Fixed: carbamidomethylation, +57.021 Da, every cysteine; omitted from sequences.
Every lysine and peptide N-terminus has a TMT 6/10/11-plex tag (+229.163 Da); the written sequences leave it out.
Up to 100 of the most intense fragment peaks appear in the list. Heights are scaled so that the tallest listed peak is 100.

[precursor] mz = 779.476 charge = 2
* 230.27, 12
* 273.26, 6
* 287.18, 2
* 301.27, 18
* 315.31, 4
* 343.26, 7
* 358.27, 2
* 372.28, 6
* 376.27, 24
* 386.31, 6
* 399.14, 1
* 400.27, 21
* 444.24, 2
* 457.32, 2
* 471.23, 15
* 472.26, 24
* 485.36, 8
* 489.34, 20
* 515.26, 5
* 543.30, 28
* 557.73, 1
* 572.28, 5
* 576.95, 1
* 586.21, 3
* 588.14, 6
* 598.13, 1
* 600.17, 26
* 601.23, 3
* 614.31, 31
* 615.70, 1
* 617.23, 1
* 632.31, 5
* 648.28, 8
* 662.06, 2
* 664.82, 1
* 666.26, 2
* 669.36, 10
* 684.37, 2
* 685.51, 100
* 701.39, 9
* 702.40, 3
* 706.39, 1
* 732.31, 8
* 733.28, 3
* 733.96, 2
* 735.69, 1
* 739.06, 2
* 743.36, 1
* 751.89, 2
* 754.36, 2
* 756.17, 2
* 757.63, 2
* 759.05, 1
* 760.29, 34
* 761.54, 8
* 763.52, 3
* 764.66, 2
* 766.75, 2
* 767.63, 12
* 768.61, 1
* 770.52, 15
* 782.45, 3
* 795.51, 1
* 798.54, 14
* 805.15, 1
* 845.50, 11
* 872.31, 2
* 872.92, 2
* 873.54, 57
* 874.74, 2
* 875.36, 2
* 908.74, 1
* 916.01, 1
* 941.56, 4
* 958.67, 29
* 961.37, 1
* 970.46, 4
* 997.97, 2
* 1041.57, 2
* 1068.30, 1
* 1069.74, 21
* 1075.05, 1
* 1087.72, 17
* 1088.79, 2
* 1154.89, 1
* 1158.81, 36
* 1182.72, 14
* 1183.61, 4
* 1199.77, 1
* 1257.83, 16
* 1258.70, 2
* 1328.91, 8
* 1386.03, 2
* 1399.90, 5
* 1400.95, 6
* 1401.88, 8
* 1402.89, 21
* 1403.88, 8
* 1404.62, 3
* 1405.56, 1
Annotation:
mz,ion
376.27,y1 +K
489.34,y2 +L
685.51,y4 +PV
798.54,y5 +L
958.67,y6 +C
1087.72,y7 +E
1158.81,y8 +A
1257.83,y9 +V
301.27,b1 +A
400.27,b2 +V
471.23,b3 +A
600.17,b4 +E
760.29,b5 +C
873.54,b6 +L
970.46,b7 +P
1182.72,b9 +VL
472.26,y2-NH3
941.56,y6-NH3
273.26,a1
372.28,a2
572.28,a4
845.50,a6
1041.57,a8
1069.74,b8 or y7-H2O
770.52,prec-H2O^2
601.23,b4 iso1
874.74,b6 iso1
1088.79,y7 iso1
1183.61,b9 iso1
1258.70,y9 iso1
Sequences that fit: {"AVAECLPVLK": "firm, 99%"}
Modified residues: only the fixed ones
Elemental formula: C65[13C]8H126N14[15N]2O18S
Bond coverage: 9 of 9
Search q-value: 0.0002
Organism: Paratrimastix pyriformis
Residues the ladder does not order: none

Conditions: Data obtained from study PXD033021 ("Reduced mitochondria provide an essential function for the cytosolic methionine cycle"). Sample species: Paratrimastix pyriformis. Experimental condition: material: cells; tmt channels: differential centrifugation subcellular fractions (LOPIT). Peptides were generated by digestion with trypsin. Spectra were recorded on Orbitrap Fusion using CID fragmentation. Fragment masses are of low resolution, good to about 0.5 m/z.